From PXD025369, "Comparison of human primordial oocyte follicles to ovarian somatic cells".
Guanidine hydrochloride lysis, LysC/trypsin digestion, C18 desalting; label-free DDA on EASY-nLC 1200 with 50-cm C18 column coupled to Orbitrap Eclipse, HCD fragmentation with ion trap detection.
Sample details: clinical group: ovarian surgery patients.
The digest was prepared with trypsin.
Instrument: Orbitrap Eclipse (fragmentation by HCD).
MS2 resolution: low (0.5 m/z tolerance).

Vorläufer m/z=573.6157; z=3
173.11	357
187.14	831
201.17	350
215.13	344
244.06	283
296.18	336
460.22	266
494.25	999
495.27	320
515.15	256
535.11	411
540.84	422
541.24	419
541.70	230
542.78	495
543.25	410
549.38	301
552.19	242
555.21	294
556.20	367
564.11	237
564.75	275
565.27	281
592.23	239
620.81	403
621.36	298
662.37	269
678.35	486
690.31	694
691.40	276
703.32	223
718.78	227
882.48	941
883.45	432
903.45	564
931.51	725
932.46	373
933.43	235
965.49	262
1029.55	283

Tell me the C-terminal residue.
Arginine, R.

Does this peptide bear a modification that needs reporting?
Yes, the following: oxidation on M7.

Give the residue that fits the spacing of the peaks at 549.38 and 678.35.
The gap amounts to 128.97; the matching residue is glutamate (E) at residue mass 129.04.

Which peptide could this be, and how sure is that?
RSSYPVM(ox)GFEFQVR
Confidence in the match: 0.99
Alternative assignments: none found

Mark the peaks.
b2 = 244.06, b5(2+) = 296.18, b4 = 494.25, b4 M+1 = 495.27, y8(2+) = 515.15, y4 = 549.38, y9(2+) = 565.27, a6 = 662.37, y5 = 678.35, b6 = 690.31, b6 M+1 = 691.40, y7 = 882.48, y7 M+1 = 883.45, y8 = 1029.55

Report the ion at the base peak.
That's b4 at m/z 494.25, in other words the first 4 residues (RSSY), charge 1+.

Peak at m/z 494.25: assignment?
That peak, m/z 494.25, is b4: the first 4 residues (RSSY), charge 1+.

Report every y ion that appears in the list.
y4, y5, y7, y8 and y9.